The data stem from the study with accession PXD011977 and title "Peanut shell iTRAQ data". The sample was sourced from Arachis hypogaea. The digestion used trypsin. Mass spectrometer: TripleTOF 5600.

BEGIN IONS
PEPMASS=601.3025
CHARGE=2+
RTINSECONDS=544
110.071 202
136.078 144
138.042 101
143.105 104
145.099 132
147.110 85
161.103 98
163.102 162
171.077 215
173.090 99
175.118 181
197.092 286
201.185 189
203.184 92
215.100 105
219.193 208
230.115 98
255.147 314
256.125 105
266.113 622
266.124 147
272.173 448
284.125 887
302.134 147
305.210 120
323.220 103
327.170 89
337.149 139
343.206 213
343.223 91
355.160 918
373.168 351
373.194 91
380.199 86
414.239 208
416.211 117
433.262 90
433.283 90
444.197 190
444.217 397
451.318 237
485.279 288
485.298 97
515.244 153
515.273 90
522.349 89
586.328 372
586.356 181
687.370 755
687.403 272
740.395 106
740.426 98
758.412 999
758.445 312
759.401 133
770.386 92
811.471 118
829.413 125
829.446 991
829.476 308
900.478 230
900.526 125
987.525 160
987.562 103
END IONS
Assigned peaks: internal AT 173.090, y1 175.118, b2-H2O 197.092, b2 215.100, y2-NH3 255.147, y2 272.173, b3-H2O 284.125, b3 302.134, y3 343.206, b4-H2O 355.160, b4 373.168, y4 414.239, a5 416.211, b5 444.217, y5 485.279, b6 515.244, y6 586.328, y7 687.370, y8-H2O 740.395, y8 758.412, y9 829.446, y10 900.478, y11 987.525
Peptide candidates:
* [+42.0106]-ATSAAATTAAAPR, 99%
Monoisotopic mass: 1200.6099 Da | Error: -16.1 ppm | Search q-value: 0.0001 | Neutral mass: 1200.590 Da | Order not fixed by the main ion series: A1-T2